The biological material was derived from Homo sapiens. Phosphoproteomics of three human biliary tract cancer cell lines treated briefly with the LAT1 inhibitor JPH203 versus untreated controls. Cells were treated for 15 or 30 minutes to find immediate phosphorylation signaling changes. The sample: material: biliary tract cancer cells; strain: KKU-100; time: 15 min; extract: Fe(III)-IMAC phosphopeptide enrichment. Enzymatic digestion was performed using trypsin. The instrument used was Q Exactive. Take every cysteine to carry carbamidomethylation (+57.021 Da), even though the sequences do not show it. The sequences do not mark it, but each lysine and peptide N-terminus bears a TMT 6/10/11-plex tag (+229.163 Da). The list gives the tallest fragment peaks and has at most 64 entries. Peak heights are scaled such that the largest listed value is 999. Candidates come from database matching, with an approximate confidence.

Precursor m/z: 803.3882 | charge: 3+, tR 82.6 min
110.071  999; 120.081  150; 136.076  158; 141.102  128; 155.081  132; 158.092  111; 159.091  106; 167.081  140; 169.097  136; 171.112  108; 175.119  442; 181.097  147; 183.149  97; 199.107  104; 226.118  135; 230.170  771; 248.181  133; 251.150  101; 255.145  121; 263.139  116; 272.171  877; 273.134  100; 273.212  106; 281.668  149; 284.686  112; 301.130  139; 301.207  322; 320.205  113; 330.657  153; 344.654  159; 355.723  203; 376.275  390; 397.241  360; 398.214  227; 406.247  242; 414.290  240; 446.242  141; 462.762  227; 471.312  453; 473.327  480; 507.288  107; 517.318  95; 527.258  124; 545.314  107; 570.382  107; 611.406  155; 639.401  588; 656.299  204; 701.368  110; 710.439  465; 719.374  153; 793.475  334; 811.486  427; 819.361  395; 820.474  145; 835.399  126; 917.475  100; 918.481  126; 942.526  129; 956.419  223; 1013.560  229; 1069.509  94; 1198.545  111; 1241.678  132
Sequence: ALGPAATMAVELHYEEGS[Phospho]PR
Assignment confidence: almost certain, 99%
Monoisotopic mass: 2407.1446 Da | Precursor mass error: -0.8 ppm | Backbone bonds with an ion: 11 of 19 | Precursor neutral mass: 2407.143 Da | Residues whose order the peaks leave open: P4-A5, V10-E11, L12-S18
Peak annotations:
110.071  999 imm. H; 120.081  150 n/a; 136.076  158 imm. Y; 141.102  128 internal-PA-CO; 155.081  132 internal-GP; 158.092  111 y1-NH3; 159.091  106 n/a; 167.081  140 n/a; 169.097  136 internal-PA; 171.112  108 internal-LG; 175.119  442 y1; 181.097  147 n/a; 183.149  97 n/a; 199.107  104 n/a; 226.118  135 internal-GPA; 230.170  771 cleaved tag; 248.181  133 n/a; 251.150  101 internal-LH; 255.145  121 y2-NH3; 263.139  116 n/a; 272.171  877 y2; 273.134  100 internal-HY-CO; 273.212  106 a1; 281.668  149 n/a; 284.686  112 n/a; 301.130  139 internal-HY; 301.207  322 b1; 320.205  113 n/a; 330.657  153 n/a; 344.654  159 n/a; 355.723  203 n/a; 376.275  390 n/a; 397.241  360 n/a; 398.214  227 y4-H3PO4; 406.247  242 n/a; 414.290  240 b2; 446.242  141 n/a; 462.762  227 n/a; 471.312  453 b3; 473.327  480 n/a; 507.288  107 n/a; 517.318  95 n/a; 527.258  124 y5-H3PO4; 545.314  107 n/a; 570.382  107 n/a; 611.406  155 a5; 639.401  588 b5; 656.299  204 y6-H3PO4; 701.368  110 n/a; 710.439  465 b6; 719.374  153 n/a; 793.475  334 b7-H2O; 811.486  427 b7; 819.361  395 y7-H3PO4; 820.474  145 n/a; 835.399  126 n/a; 917.475  100 n/a; 918.481  126 n/a; 942.526  129 b8; 956.419  223 y8-H3PO4; 1013.560  229 b9; 1069.509  94 y9-H3PO4; 1198.545  111 y10-H3PO4; 1241.678  132 b11